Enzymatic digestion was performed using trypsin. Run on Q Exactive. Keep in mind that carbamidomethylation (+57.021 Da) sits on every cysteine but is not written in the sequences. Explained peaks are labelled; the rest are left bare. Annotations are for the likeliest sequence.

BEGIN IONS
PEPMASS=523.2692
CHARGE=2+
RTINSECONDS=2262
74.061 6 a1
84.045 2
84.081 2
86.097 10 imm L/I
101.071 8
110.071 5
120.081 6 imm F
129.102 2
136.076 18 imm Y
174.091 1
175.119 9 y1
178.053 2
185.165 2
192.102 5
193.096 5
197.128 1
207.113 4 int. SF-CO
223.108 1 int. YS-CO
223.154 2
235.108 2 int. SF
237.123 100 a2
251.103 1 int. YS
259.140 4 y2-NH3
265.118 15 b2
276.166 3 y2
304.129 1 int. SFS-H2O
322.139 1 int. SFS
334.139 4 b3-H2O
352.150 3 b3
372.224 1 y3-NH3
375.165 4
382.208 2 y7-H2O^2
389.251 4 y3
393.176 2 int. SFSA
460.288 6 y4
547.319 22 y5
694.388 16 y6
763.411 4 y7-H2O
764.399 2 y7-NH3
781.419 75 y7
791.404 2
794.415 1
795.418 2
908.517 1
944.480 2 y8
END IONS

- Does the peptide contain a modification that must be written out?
  No, nothing to report.

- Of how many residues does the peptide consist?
  Its length is 9 residues.

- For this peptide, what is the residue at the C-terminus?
  R, that is, arginine.

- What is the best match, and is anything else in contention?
  TYSFSAITR
P(correct): 99%

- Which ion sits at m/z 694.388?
  m/z 694.388, ion y6, the last 6 residues (FSAITR), charge 1+.

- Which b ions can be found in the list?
  b2 and b3.